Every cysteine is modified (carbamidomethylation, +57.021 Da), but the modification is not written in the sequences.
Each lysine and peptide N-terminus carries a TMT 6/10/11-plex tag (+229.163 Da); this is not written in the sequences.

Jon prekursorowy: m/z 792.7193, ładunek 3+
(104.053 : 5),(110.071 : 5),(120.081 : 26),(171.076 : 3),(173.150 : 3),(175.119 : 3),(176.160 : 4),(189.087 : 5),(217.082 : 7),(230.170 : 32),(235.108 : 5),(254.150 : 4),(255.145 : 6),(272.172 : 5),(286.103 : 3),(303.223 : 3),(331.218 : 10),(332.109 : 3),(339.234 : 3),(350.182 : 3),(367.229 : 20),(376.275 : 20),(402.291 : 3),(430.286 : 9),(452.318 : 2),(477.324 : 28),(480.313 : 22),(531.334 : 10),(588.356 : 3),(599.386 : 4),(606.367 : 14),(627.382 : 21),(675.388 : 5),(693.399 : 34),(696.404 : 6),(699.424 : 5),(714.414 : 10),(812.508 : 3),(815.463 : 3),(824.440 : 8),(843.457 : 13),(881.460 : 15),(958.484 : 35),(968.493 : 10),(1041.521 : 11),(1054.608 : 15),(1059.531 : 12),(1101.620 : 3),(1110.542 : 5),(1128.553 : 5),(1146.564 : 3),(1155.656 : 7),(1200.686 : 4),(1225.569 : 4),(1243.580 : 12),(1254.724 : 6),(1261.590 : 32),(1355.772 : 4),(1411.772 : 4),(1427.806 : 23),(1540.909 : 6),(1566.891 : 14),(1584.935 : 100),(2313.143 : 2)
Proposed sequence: HIFSEDTSDFSGMSETK
Reliability: very strong, 99%
Modifications: only the fixed ones; Monoisotopic mass: 2375.1357 Da; Mass error: +0.2 ppm; Matched intensity: 62%; Cleavages seen: 16 of 16; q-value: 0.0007; Protein's organism: Homo sapiens; Neutral mass: 2375.136 Da; Order not fixed by the main ion series: none
What each peak is: 958.48: b6 | 693.40: y4 | 1261.59: b9 | 230.17: tag ion | 477.32: y2 | 120.08: Imm-F | 480.31: b2 | 627.38: b3 | 367.23: b1 | 376.28: y1 | 881.46: y6 | 606.37: y3 | 843.46: b5 | 1243.58: b9-H2O | 1059.53: b7 | 1041.52: b7-H2O | 968.49: y7 | 714.41: b4 | 824.44: y5 | 217.08: internal SE | 696.40: b4-H2O | 1128.55: b8-H2O | 104.05: Imm-M | 235.11: internal FS | 110.07: Imm-H | 189.09: internal TS | 675.39: y4-H2O | 599.39: a3 | 588.36: y3-H2O | 1146.56: b8 | 339.23: a1 | 815.46: a5 | 332.11: internal SED | 171.08: internal TS-H2O | 452.32: a2

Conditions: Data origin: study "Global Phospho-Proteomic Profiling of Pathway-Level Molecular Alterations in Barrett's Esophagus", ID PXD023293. In terms of species, the sample is from Homo sapiens. Recorded for this sample: material: esophageal biopsy; multiplexed: Barrett's esophagus, paired adjacent normal and non-Barrett's control biopsies. The proteins were cleaved with trypsin. The instrument used was Q Exactive HF-X. Fragments with a clear isotope pattern were recalculated as singly charged ions.